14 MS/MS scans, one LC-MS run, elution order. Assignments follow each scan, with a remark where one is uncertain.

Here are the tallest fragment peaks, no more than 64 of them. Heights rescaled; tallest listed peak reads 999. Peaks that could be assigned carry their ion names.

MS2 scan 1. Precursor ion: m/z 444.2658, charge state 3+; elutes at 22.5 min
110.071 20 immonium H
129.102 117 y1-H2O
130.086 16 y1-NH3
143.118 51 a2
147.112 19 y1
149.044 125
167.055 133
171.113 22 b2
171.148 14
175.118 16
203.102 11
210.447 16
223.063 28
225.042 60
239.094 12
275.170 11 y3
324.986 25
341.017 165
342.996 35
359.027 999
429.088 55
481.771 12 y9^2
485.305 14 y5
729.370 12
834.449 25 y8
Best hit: AVVVKPDHPLAGK
Probability correct: 0.90
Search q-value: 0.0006

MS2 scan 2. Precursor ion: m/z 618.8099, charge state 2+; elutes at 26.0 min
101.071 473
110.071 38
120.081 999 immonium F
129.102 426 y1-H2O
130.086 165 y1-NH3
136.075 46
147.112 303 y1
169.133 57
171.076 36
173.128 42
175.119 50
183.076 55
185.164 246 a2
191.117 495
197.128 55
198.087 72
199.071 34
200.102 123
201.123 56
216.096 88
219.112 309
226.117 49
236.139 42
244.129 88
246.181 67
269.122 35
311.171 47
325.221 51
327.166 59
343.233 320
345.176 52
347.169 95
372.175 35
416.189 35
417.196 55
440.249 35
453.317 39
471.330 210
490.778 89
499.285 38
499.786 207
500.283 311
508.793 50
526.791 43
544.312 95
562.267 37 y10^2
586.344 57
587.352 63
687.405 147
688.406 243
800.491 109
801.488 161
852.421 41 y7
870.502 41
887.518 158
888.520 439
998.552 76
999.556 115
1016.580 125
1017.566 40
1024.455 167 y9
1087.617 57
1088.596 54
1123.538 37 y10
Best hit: IVGDDEADFKK
Probability correct: 0.90
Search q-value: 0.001

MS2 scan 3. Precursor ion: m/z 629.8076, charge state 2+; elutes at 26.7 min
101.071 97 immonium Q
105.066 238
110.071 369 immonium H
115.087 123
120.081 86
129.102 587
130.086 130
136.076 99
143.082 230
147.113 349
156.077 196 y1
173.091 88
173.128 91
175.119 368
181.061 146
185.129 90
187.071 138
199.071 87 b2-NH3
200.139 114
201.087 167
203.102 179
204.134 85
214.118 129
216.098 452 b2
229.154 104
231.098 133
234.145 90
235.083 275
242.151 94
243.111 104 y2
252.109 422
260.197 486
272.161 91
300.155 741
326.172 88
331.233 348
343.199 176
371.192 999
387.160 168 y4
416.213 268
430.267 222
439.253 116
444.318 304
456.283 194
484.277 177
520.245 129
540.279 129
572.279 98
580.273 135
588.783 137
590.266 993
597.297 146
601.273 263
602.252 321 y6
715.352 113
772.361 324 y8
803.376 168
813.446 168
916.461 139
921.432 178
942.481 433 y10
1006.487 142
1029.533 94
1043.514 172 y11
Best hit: SQTGLGISQGSSH
Probability correct: 0.99
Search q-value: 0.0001

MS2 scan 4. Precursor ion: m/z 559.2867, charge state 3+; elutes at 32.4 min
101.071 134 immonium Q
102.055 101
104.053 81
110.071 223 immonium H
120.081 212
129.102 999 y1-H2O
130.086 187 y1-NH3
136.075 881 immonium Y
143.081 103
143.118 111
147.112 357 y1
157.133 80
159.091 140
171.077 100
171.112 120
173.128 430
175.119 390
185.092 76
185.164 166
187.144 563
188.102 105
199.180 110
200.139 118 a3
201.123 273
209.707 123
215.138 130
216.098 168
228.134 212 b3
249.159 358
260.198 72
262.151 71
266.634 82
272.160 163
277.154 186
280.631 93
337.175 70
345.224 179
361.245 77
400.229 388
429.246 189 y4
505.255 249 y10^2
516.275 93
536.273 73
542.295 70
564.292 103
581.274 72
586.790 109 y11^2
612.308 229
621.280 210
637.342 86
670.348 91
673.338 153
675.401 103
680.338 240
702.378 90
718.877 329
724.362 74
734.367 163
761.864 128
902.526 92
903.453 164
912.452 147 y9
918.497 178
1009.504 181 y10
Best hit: GGIYIYPSTASHPQGK
Probability correct: 0.90
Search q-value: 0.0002

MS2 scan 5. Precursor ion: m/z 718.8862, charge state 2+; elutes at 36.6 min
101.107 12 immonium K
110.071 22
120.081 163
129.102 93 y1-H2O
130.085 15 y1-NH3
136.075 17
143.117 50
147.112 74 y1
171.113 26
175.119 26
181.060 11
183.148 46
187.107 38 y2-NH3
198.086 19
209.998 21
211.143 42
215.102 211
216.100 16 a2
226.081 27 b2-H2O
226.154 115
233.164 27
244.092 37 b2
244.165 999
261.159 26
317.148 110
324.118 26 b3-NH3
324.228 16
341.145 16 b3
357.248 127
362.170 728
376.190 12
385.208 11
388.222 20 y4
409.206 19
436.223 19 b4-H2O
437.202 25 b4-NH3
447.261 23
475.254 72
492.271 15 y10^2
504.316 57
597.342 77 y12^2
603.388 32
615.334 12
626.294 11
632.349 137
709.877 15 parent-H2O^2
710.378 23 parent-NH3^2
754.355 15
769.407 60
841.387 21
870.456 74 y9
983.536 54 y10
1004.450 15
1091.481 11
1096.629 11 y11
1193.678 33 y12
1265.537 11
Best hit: ENPLLNPLGTPSGK
Probability correct: 0.65

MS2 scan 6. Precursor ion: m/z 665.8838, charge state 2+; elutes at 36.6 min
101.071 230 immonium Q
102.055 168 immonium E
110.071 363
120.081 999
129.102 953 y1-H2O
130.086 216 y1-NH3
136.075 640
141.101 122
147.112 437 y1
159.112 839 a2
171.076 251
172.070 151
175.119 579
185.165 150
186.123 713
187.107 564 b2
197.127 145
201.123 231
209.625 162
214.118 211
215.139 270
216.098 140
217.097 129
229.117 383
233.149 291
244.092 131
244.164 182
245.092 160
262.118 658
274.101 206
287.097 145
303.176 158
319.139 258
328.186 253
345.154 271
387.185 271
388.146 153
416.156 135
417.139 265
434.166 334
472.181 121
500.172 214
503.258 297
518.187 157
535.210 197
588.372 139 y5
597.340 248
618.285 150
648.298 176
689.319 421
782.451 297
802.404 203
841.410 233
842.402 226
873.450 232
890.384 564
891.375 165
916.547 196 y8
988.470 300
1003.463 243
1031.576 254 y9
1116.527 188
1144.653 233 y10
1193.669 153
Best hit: SVLDSQLAEIKK
Probability correct: 0.90
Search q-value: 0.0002

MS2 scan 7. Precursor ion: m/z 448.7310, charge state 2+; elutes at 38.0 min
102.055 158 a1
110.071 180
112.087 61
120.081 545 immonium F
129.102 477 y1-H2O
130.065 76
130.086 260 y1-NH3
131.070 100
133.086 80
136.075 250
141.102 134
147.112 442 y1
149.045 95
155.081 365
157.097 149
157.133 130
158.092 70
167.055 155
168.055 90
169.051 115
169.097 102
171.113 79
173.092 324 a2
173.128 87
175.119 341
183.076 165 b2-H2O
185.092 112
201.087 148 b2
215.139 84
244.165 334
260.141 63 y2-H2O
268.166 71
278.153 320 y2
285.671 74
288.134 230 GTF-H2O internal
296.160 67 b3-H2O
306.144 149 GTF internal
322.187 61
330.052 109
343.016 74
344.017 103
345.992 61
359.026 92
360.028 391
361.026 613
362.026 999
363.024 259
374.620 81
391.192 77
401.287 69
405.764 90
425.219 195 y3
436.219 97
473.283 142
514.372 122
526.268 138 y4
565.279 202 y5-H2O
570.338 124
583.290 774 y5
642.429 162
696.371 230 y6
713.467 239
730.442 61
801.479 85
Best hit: EALGTFMK
Probability correct: 0.99
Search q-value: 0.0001
Likely interfering peptide: SPAQILLR (2+, m/z 449.28): y1 (175.119) | b2 (185.092) | y3 (401.287) | y4 (514.372) | y5 (642.429) | y6 (713.467)

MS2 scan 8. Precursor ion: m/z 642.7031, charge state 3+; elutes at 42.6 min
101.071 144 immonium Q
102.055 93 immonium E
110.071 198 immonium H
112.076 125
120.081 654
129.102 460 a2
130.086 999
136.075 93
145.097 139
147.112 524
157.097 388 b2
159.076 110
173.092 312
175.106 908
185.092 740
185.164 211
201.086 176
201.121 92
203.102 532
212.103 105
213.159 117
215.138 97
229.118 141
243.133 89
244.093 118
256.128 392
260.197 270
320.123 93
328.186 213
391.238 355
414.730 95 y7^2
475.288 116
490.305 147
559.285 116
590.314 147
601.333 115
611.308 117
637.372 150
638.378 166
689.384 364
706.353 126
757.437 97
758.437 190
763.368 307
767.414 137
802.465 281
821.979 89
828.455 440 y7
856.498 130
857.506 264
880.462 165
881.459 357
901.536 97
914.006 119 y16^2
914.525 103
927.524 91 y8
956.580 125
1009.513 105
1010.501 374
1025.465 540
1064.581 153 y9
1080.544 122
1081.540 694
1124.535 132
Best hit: VGQTLLLHHVPNILSER
Probability correct: 0.90
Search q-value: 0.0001
Likely interfering peptide: TTAENEFVMLK (2+, m/z 641.82): y1 (147.112) | b2 (203.102) | y2 (260.197) | y3 (391.238) | y4 (490.305) | y5 (637.372) | y7 (880.462) | y9 (1080.544)

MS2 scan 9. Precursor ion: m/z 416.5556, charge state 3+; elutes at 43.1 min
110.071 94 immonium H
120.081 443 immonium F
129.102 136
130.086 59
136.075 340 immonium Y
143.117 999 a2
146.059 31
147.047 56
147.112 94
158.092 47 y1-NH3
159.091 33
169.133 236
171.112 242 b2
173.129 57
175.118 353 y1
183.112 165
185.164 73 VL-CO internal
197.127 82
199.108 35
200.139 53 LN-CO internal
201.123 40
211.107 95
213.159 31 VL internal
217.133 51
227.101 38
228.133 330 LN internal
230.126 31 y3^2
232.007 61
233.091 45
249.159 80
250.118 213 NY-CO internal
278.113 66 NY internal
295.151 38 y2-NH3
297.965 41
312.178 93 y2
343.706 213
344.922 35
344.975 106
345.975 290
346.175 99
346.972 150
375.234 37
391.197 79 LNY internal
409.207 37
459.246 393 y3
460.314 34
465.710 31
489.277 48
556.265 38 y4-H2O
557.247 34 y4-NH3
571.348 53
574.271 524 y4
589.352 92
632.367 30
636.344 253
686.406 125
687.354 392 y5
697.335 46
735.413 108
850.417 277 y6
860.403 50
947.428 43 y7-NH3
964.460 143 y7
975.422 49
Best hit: AVLNYLDFHR
Probability correct: 0.99
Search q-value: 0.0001

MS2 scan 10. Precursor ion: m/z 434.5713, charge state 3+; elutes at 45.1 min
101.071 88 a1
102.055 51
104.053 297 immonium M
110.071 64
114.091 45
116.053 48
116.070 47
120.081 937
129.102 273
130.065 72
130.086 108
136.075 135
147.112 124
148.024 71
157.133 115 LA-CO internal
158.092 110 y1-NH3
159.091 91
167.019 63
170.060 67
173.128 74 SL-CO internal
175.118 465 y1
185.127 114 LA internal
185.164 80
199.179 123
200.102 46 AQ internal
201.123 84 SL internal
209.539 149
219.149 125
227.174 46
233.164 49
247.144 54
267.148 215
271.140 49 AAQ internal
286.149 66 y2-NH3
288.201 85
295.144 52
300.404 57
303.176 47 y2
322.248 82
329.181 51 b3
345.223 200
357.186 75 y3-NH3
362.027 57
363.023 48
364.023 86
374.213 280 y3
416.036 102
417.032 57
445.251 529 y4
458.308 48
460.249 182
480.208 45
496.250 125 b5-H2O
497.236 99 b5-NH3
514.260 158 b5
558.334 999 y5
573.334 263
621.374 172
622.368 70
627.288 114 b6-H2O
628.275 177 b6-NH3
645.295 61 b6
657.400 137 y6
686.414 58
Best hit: QSLANMVLAAQR
Probability correct: 0.99
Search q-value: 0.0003

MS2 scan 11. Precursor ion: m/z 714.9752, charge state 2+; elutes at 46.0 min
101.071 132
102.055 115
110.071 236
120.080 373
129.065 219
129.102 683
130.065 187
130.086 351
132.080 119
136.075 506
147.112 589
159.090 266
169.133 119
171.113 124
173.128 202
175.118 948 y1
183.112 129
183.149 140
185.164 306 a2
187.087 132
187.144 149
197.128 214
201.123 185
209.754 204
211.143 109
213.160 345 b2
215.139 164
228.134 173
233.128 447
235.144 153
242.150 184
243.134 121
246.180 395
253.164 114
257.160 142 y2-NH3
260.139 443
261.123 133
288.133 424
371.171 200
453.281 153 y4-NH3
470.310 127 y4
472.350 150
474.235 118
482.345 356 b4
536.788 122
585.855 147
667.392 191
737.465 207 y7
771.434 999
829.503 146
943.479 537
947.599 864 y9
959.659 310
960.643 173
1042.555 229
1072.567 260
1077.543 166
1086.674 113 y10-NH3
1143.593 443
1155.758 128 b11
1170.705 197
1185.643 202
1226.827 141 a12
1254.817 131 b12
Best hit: IVIRPLPGLPVVR
Probability correct: 0.99
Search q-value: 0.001

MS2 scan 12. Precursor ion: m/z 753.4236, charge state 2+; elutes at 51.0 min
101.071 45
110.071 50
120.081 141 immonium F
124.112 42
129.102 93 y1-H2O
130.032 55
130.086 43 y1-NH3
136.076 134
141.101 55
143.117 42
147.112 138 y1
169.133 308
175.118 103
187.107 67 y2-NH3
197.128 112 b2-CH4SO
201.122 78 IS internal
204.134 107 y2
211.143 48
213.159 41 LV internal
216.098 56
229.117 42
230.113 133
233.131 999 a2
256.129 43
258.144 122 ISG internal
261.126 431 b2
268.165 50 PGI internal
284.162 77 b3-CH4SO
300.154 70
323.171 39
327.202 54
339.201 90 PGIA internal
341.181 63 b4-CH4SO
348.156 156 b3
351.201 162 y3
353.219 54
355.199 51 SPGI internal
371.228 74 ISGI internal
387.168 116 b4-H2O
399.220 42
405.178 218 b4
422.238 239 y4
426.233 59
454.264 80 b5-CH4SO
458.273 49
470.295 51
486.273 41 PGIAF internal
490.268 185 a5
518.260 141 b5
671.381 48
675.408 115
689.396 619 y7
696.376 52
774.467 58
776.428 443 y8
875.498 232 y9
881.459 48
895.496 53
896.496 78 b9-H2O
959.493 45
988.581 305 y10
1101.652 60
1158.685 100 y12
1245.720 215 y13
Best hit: M(ox)ISGILVSPGIAFGK
Probability correct: 0.99
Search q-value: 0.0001

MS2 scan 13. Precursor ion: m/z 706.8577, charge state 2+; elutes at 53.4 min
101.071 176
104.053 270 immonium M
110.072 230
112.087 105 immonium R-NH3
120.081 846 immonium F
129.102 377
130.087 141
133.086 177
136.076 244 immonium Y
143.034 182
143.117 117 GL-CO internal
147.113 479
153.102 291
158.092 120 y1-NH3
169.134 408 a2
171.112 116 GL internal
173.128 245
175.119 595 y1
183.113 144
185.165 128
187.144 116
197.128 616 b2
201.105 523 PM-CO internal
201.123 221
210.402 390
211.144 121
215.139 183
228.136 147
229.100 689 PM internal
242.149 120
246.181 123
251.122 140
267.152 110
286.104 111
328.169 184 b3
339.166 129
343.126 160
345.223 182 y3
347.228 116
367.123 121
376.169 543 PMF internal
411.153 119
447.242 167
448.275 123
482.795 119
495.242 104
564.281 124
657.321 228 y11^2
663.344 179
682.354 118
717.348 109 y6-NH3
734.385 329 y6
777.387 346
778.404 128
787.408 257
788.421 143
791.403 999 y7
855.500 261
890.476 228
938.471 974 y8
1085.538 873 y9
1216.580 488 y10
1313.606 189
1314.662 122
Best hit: VPMFFGPYEGLR
Probability correct: 0.99
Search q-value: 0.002

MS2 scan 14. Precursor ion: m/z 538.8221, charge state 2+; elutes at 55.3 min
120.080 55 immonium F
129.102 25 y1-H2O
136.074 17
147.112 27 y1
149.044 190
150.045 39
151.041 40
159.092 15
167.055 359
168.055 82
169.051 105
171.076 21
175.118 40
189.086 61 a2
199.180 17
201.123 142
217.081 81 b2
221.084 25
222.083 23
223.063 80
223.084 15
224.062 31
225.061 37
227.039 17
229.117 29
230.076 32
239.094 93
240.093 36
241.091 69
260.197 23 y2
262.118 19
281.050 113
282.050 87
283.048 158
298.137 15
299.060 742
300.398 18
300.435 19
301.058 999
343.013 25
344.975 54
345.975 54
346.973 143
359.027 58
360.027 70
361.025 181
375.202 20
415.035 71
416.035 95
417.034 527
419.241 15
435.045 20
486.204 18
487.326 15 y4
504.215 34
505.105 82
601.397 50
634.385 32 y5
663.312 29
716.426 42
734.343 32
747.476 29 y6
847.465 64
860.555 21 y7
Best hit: SELLFNILK
Probability correct: 0.90
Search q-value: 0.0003

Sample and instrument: Proteolysis was carried out with trypsin. The peptides were measured on Q Exactive HF.